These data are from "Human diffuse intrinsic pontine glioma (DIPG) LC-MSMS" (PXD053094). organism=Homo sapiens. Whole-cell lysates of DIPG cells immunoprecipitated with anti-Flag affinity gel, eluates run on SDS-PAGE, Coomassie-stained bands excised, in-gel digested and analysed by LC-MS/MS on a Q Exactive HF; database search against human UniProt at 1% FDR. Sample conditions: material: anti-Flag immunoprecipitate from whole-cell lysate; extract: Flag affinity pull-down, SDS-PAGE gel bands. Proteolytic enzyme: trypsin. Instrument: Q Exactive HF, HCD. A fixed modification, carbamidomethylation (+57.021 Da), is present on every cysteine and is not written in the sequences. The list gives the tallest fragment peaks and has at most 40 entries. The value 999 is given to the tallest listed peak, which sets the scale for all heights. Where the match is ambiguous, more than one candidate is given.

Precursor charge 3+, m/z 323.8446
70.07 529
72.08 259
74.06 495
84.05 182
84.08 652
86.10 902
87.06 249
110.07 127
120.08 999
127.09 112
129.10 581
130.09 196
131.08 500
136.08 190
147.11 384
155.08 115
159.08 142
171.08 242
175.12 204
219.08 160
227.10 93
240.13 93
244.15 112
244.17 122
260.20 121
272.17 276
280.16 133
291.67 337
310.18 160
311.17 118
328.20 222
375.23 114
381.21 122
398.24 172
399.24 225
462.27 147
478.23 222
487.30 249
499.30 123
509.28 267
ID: KQAFNAYK
Conf.: secure
Other contenders: -
Theoretical neutral mass: 968.5080 Da
Error: +4.1 ppm
Neutral mass: 968.512 Da
Interpreted peaks: 120.08 b_2-H2O²⁺ | 84.08 imm K-NH3 | 129.10 y_1-H2O | 74.06 y_1²⁺ | 147.11 y_1 | 87.06 imm N | 478.23 y_4-NH3 | 328.20 b_3 | 130.09 y_1-NH3 | 136.08 imm Y | 84.05 imm Q-NH3 | 310.18 y_2 | 381.21 y_3 | 311.17 b_3-NH3 | 240.13 b_2-NH3